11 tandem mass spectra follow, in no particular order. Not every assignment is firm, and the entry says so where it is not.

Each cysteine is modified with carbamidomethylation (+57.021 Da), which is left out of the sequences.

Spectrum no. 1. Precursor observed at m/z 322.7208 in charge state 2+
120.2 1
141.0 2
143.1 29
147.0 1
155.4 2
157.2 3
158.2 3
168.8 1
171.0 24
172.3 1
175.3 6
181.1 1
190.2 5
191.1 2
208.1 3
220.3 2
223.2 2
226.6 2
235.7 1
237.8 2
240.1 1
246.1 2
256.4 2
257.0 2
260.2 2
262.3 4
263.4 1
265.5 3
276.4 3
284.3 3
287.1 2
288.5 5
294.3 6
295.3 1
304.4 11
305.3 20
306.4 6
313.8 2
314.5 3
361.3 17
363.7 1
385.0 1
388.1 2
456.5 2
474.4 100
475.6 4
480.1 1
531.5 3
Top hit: unassigned

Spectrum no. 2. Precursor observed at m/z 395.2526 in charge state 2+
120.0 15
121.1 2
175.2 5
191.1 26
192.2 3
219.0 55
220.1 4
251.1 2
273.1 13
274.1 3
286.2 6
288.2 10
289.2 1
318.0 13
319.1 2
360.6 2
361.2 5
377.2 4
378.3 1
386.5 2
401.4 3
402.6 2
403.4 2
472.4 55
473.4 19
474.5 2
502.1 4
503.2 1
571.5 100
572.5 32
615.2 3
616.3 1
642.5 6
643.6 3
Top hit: FAVALLR
Assignment confidence: 95%
Fragment matches: 175.2 [y1+] | 191.1 [a2+] | 219.0 [b2+] | 286.2 [y5++] | 288.2 [y2+] | 318.0 [b3+] | 361.2 [a4+] | 401.4 [y3+] | 472.4 [y4+] | 473.4 [y4+ 13C] | 571.5 [y5+] | 572.5 [y5+ 13C] | 615.2 [b6+] | 616.3 [b6+ 13C] | 642.5 [y6+] | 643.6 [y6+ 13C]

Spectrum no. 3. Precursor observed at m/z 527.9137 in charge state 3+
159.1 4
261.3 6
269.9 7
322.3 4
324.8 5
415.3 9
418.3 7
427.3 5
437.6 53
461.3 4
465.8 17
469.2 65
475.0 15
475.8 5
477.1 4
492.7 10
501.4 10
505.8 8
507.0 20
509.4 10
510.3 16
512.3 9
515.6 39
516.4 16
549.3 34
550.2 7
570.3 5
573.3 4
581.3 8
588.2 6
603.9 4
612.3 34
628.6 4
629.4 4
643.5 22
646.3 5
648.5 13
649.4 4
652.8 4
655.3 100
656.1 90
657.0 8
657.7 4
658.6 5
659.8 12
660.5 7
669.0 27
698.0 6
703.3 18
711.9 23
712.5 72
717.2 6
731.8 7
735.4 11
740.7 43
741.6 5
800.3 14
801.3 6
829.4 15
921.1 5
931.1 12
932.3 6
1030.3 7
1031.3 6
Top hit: TGSLCSFWMDHIK
Assignment confidence: 95%
Fragment matches: 322.3 [y5++] | 415.3 [y6++] | 461.3 [b8-H2O++] | 512.3 [y4+] | 612.3 [y9++] | 643.5 [y5+] | 659.8 [y10-H2O++] | 669.0 [y10++] | 703.3 [y11-H2O++] | 712.5 [y11++] | 740.7 [y12++] | 829.4 [y6+]

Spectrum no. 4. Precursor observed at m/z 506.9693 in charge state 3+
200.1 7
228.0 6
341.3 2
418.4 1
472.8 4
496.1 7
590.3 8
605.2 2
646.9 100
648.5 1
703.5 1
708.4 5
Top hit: unassigned

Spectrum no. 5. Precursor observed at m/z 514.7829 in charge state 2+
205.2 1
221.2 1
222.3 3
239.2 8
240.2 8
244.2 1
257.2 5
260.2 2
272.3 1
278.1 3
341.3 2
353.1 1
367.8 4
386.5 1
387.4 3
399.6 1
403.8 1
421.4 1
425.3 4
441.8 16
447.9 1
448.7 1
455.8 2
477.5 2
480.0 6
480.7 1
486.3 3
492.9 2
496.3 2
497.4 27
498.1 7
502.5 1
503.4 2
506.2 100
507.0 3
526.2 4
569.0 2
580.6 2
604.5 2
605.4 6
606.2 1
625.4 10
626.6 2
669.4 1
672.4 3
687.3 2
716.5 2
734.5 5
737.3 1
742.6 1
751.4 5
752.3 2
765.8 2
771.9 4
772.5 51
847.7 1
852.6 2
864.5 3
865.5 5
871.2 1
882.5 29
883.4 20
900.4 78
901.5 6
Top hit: KQFVTFMK
Assignment confidence: 98%
Fragment matches: 239.2 [b2-H2O+] | 257.2 [b2+] | 278.1 [y2+] | 425.3 [y3+] | 441.8 [b7++ or y7-H2O++] | 486.3 [b4-NH3+] | 526.2 [y4+] | 604.5 [b5+] | 625.4 [y5+] | 734.5 [b6-NH3+] | 751.4 [b6+] | 752.3 [b6+ 13C] | 772.5 [y6+] | 864.5 [b7-H2O+] | 865.5 [b7-NH3+] | 882.5 [b7+] | 883.4 [b7+ 13C] | 900.4 [y7+] | 901.5 [y7+ 13C]

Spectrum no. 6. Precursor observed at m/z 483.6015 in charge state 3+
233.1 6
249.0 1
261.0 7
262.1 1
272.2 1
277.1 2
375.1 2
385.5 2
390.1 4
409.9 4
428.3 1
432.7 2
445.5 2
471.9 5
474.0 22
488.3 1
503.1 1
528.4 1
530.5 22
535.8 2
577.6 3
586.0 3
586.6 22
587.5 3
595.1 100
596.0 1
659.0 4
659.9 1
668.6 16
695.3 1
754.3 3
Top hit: LFEIGAGTSEIRR
Assignment confidence: 95%
Fragment matches: 233.1 [a2+] | 261.0 [b2+] | 390.1 [b3+] | 409.9 [y7++] | 474.0 [y9++] | 530.5 [y10++] | 586.6 [y11-NH3++] | 595.1 [y11++] | 668.6 [y12++]

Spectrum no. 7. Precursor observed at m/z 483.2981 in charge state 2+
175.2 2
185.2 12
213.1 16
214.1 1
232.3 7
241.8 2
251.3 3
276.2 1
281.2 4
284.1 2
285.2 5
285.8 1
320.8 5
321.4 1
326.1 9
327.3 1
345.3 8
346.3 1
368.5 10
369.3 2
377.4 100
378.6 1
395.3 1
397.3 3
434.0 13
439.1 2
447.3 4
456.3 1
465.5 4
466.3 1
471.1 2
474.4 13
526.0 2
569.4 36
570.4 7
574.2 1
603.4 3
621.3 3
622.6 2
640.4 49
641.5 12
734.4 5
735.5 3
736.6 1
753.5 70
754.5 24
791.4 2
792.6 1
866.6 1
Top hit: VILASHLGR
Assignment confidence: 90%
Fragment matches: 185.2 [a2+] | 213.1 [b2+] | 232.3 [y2+] | 241.8 [y4++] | 285.2 [y5++] | 320.8 [y6++] | 326.1 [b3+] | 345.3 [y3+] | 377.4 [y7++] | 397.3 [b4+] | 434.0 [y8++] | 465.5 [y4-NH3+] | 474.4 [parent-H2O++] | 569.4 [y5+] | 570.4 [y5+ 13C] | 603.4 [b6-H2O+] | 621.3 [b6+] | 640.4 [y6+] | 641.5 [y6+ 13C] | 734.4 [b7+] | 753.5 [y7+] | 754.5 [y7+ 13C]

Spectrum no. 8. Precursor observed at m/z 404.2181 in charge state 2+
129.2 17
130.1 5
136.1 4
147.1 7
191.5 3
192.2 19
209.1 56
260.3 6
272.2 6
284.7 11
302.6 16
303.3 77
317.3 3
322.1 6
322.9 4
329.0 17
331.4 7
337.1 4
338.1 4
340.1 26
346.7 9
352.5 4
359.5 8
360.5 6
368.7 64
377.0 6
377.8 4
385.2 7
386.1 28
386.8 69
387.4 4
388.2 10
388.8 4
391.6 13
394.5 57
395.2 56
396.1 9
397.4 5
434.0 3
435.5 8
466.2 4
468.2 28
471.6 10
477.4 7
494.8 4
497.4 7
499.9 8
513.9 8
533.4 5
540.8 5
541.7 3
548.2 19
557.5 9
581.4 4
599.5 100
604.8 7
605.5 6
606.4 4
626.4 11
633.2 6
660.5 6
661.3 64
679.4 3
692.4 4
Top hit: AHMHALK
Assignment confidence: 95%
Fragment matches: 129.2 [y1-H2O+] | 147.1 [y1+] | 209.1 [b2+] | 260.3 [y2+] | 322.1 [b3-H2O+] | 340.1 [b3+] | 368.7 [y6++] | 395.2 [parent-H2O++] | 468.2 [y4+] | 548.2 [b5+] | 599.5 [y5+] | 661.3 [b6+]

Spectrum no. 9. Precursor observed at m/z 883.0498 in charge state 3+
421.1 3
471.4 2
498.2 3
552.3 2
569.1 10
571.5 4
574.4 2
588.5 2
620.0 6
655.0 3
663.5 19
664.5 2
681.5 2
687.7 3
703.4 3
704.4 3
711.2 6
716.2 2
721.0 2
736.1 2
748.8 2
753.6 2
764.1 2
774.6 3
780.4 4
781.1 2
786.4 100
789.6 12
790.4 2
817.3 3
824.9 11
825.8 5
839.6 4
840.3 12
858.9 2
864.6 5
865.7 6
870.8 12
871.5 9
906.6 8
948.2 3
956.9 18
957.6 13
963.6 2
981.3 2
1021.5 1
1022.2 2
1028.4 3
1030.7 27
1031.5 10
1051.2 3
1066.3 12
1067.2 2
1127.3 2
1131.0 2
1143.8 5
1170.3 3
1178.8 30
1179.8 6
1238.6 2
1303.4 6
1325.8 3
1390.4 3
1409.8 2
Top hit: unassigned

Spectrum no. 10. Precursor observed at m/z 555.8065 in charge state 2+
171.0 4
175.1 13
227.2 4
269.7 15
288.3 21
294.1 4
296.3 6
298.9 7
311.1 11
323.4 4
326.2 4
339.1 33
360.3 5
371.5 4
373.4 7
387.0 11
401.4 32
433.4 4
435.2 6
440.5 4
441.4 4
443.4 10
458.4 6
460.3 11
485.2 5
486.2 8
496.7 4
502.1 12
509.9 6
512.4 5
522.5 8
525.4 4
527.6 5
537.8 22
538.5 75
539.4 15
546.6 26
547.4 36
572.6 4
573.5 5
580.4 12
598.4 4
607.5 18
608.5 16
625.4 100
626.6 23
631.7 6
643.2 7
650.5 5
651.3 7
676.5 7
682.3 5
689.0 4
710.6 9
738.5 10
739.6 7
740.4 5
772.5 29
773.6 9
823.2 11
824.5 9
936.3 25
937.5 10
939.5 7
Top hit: [-17.0265]-QNLFSHLLR
Assignment confidence: 95%
Fragment matches: 175.1 [y1+] | 269.7 [y4++] | 288.3 [y2+] | 311.1 [a3+] | 339.1 [b3+] | 387.0 [y6++] | 401.4 [y3+] | 443.4 [y7++] | 486.2 [b4+] | 538.5 [y4+] | 539.4 [y4+ 13C] | 573.5 [b5+] | 625.4 [y5+] | 626.6 [y5+ 13C] | 772.5 [y6+] | 773.6 [y6+ 13C] | 823.2 [b7+] | 936.3 [b8+] | 937.5 [b8+ 13C]

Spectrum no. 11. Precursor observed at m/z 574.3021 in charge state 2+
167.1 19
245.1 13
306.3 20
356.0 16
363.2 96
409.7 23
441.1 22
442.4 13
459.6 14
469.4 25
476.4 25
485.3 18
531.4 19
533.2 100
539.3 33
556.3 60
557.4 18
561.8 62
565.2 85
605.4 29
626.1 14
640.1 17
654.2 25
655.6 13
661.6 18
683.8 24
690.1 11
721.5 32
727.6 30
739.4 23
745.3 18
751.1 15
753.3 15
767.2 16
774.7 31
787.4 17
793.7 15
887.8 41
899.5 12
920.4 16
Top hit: EMLLQGLGMR
Assignment confidence: 98%
Fragment matches: 306.3 [y2+] | 363.2 [y3+] | 469.4 [b4-H2O+] | 476.4 [y4+] | 533.2 [y5+] | 565.2 [parent-H2O++] | 655.6 [b6-NH3+] | 661.6 [y6+] | 774.7 [y7+] | 887.8 [y8+]

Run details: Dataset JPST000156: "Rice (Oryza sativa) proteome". The sample is from Oryza sativa. Tryptic digests of cultured rice cell proteins, optionally fractionated by SCX or IEF; nanoLC-MS/MS on an LTQ Orbitrap hybrid ion trap-orbitrap. Proteolysis: trypsin. The spectra were recorded on LTQ Orbitrap. Fragments were measured at unit resolution, so match them within 0.5 m/z.